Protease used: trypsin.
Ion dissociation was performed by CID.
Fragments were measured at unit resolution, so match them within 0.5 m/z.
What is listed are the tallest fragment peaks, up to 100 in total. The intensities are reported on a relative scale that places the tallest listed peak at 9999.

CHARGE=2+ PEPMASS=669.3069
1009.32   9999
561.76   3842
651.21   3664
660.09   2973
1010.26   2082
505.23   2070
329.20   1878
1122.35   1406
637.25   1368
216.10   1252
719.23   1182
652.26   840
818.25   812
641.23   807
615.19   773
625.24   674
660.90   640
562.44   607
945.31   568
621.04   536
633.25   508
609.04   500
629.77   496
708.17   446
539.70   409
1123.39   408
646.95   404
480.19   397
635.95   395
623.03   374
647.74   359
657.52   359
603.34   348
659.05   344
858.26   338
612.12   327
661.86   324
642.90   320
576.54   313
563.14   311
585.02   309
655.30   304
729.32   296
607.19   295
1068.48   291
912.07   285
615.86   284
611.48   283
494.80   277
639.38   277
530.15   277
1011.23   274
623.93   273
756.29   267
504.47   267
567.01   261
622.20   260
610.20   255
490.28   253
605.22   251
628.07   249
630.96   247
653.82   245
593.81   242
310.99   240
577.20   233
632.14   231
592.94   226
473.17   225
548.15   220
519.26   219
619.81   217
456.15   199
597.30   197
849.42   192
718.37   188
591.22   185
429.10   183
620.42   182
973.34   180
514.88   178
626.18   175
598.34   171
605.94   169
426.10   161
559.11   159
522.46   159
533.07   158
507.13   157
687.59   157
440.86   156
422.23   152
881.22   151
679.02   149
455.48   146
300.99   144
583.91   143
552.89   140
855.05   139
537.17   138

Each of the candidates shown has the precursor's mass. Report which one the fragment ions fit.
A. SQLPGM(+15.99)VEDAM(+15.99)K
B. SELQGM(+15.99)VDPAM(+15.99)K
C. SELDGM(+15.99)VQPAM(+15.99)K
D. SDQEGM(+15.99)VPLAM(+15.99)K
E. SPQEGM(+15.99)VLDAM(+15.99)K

Option A, SQLPGM(+15.99)VEDAM(+15.99)K. Matched b and y ions: 16 for A, 8 for B, 4 for C, 3 for D and 6 for E.

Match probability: 99%
Labelled peaks: b2 = 216.10, b3-18 = 310.99, b3 = 329.20, y4 = 480.19, y9^2 = 505.23, y10^2 = 561.76, y5 = 609.04, y5 iso1 = 610.20, b6-18 = 612.12, prec-18^2 = 660.09, y6 = 708.17, b7 = 729.32, b8 = 858.26, y9 = 1009.32, y9 iso1 = 1010.26, y10 = 1122.35, y10 iso1 = 1123.39